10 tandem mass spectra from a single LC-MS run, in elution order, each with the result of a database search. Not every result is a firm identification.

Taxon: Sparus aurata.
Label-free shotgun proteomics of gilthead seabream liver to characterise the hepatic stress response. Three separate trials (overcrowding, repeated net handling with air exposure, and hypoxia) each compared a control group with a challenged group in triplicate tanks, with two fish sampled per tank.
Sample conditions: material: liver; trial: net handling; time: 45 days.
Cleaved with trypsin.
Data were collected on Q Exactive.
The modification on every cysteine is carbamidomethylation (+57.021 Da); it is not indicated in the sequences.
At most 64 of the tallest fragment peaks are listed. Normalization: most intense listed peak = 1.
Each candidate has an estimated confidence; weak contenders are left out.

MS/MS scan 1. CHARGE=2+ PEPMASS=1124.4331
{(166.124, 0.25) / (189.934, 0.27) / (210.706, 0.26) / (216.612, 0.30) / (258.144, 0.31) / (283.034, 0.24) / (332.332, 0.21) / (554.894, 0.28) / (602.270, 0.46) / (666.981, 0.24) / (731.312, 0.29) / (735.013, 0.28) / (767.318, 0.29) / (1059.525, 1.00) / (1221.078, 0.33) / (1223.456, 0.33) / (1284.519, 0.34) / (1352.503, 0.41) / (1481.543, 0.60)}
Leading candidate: LCRGDECTCAEENCSMQK (90%)
PTMs: only the fixed ones; Chemical formula: C83H138N28O35S5
Ions assigned: 258.144 (y2-NH3), 602.270 (b5), 731.312 (b6), 767.318 (y6), 1223.456 (b10), 1352.503 (b11), 1481.543 (b12)

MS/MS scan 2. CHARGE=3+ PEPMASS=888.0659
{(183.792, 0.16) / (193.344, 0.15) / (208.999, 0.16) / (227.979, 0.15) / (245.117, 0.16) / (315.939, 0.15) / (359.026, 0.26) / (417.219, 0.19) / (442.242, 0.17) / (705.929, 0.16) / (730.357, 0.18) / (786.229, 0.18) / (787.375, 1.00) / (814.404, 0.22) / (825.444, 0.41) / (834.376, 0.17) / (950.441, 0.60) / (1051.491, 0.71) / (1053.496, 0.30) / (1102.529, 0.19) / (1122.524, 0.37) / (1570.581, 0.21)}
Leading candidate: IDGAGAGSHSSQEAANSATYGGQQQNR (60%)
Ions assigned: 417.219 (y3), 730.357 (y6), 787.375 (y7), 950.441 (y8), 1051.491 (y9), 1122.524 (y10)

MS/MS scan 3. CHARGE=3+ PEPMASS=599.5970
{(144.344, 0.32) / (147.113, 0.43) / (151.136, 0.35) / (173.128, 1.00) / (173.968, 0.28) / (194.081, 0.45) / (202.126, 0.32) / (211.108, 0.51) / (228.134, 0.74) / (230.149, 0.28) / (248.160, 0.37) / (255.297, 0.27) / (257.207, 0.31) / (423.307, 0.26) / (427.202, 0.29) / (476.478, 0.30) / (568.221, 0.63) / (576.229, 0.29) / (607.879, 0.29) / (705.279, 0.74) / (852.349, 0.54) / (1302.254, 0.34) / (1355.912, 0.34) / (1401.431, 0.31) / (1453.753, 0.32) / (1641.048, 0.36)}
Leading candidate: VQSIEMEQFHCCTK (90%)
PTMs: only the fixed ones; Chemical formula: C74H117N21O25S3
Ions assigned: 147.113 (y1), 211.108 (b2-NH3), 228.134 (b2), 230.149 (y2-H2O), 248.160 (y2), 568.221 (y4), 705.279 (y5), 852.349 (y6)

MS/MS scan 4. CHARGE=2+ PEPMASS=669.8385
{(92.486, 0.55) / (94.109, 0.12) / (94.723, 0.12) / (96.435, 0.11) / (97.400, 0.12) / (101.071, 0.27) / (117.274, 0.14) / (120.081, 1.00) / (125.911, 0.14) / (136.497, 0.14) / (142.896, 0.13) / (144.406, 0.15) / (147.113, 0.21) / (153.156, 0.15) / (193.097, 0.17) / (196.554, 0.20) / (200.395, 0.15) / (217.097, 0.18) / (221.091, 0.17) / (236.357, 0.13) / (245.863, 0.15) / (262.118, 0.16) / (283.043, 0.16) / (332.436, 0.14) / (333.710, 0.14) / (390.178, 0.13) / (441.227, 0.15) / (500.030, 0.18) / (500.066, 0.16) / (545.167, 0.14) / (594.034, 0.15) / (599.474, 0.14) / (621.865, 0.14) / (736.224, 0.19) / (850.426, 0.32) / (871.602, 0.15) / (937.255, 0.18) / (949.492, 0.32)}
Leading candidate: FNQVLEQFGEK (90%)
PTMs: none; Chemical formula: C61H91N15O19
Ions assigned: 101.071 (immonium Q), 120.081 (immonium F), 147.113 (y1), 262.118 (b2), 390.178 (b3), 850.426 (y7), 949.492 (y8)

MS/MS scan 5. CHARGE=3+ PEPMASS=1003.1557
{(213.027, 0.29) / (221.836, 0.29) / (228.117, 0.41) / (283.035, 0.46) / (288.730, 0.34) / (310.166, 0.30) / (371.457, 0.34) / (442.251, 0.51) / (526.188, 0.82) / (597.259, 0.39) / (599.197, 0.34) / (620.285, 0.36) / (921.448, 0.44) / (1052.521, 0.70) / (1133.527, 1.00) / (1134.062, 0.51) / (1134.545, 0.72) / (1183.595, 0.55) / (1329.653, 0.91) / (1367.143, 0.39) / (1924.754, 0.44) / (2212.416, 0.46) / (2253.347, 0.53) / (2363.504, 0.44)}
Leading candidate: QGGQGDVVYPIGYSEKPVPDTSIQETDK (90%)
PTMs: none; Chemical formula: C131H203N33O48
Ions assigned: 526.188 (b6-NH3), 620.285 (y5), 921.448 (y8), 1052.521 (y19^2), 1133.527 (y10), 1134.062 (y20^2), 1183.595 (y21^2), 1329.653 (y12)

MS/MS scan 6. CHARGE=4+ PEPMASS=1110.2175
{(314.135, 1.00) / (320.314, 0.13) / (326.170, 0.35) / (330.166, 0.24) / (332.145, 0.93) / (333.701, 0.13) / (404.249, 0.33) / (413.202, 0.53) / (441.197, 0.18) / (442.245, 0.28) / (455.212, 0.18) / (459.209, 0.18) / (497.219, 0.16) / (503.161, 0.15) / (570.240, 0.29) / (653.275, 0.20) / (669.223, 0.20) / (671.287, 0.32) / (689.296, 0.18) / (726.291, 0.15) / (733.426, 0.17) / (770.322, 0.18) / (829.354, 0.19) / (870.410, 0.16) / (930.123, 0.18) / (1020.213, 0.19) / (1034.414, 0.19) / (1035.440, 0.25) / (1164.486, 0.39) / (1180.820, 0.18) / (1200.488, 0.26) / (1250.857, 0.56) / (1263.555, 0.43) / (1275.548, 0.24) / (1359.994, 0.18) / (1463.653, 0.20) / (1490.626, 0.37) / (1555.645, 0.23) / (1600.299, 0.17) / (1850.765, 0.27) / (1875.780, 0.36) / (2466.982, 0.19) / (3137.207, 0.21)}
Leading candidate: TETVEEPIDEDAEATEEPEKETDEEEAEVEEEEEDKEK (90%)
PTMs: none; Chemical formula: C180H277N41O89
Ions assigned: 314.135 (b3-H2O), 326.170 (int PID), 330.166 (int ETV), 332.145 (b3), 404.249 (y3), 413.202 (b4-H2O), 455.212 (int VEEP), 459.209 (int ETVE), 503.161 (int DEEE), 570.240 (int PIDED), 671.287 (b6-H2O), 689.296 (b6), 1035.440 (y8), 1164.486 (y9), 1263.555 (y10), 1275.548 (y21^2), 1463.653 (y12), 1490.626 (y25^2), 1850.765 (y15)

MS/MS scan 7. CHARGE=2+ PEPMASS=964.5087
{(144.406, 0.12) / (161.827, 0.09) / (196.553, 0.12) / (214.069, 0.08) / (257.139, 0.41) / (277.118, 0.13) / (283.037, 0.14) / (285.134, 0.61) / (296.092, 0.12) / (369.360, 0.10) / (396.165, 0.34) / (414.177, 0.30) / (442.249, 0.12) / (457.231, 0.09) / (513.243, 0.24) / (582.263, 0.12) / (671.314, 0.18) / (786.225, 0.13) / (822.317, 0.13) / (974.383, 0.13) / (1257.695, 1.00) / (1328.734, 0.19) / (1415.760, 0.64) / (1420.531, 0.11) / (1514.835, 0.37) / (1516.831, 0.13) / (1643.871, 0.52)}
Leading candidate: HFEVSAPLVCQSVLVSR (90%)
PTMs: only the fixed ones; Chemical formula: C85H138N24O25S
Ions assigned: 257.139 (a2), 277.118 (int FE), 285.134 (b2), 396.165 (b3-H2O), 414.177 (b3), 513.243 (b4), 582.263 (b5-H2O), 671.314 (b6), 1257.695 (y11), 1328.734 (y12), 1415.760 (y13), 1514.835 (y14), 1643.871 (y15)

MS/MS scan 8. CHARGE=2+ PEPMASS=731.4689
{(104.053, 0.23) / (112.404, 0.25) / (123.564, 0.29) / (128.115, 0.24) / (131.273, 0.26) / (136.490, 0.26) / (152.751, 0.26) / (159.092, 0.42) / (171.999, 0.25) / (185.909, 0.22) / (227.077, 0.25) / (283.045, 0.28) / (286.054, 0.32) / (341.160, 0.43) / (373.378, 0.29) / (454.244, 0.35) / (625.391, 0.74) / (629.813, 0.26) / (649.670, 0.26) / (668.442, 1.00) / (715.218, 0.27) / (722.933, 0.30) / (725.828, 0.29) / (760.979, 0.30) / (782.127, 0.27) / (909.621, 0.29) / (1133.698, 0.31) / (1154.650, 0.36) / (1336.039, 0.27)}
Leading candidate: LVPGWIKPIIIGR (90%)
PTMs: none; Chemical formula: C72H120N18O14
Ions assigned: 159.092 (immonium W), 341.160 (int PGW), 454.244 (int PGWI), 625.391 (y11^2), 668.442 (y6), 909.621 (y8)

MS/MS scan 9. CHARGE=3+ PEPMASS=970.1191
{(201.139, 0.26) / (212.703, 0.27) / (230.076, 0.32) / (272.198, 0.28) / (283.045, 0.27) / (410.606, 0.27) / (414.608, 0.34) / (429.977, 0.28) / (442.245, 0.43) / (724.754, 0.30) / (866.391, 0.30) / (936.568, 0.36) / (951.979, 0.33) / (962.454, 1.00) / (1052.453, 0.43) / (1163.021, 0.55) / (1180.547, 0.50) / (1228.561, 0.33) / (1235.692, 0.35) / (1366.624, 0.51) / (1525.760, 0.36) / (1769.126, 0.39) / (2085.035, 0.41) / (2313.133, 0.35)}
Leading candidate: AINDGLFYYEQDLWKGEETVECTK (60%)
Ions assigned: 866.391 (y7), 1052.453 (y9), 1163.021 (y18^2), 1180.547 (y10), 1366.624 (y11)

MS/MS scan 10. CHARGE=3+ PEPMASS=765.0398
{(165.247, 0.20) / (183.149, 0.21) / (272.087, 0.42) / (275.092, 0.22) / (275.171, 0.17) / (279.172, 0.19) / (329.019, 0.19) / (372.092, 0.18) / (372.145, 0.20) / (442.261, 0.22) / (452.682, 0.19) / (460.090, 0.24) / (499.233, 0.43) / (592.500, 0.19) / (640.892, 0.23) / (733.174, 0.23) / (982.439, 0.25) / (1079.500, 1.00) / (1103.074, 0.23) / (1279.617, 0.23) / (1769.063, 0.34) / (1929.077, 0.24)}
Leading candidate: DSSLPLCQISLPSFEQSEQK (60%)
Ions assigned: 272.087 (b3-H2O), 275.171 (y2), 499.233 (int PLCQ), 982.439 (y8), 1079.500 (y9), 1279.617 (y11)